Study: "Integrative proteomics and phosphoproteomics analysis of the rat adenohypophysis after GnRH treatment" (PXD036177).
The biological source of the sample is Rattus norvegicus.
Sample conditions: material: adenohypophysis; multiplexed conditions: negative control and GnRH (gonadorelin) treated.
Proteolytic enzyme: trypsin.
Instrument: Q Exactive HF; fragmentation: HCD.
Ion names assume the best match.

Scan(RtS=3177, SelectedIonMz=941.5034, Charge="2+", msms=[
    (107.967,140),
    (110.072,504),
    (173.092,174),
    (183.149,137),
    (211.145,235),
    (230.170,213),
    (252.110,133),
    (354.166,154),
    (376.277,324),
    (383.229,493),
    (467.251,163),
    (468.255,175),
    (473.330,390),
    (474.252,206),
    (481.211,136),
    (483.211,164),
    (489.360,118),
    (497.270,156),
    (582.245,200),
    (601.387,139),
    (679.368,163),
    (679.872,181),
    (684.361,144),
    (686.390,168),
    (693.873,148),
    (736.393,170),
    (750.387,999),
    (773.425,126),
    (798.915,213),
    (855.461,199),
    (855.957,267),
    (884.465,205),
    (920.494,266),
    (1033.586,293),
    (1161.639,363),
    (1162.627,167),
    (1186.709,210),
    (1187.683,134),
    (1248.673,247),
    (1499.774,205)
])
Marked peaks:
750.387  b11²⁺
110.072  imm(H)
383.229  y4
1161.639  b8
1033.586  b7
855.957  b13²⁺+i
920.494  b6
1248.673  b9
211.145  internal PL
798.915  b12²⁺
230.170  tag ion
1499.774  b11
855.461  b13²⁺
173.092  y2
686.390  b4
497.270  y5
684.361  b10-H2O²⁺
183.149  internal PL-CO
252.110  internal HN
773.425  b5
ID: [TMT6plex]-EDVLSFIQSHNPLGP - 0.99
Formula: C82[13C]4H133N20[15N]O26; Mass error: +4.6 ppm; Bonds covered: 10 of 14; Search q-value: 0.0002; Organism: Rattus norvegicus; Observed mass: 1880.992 Da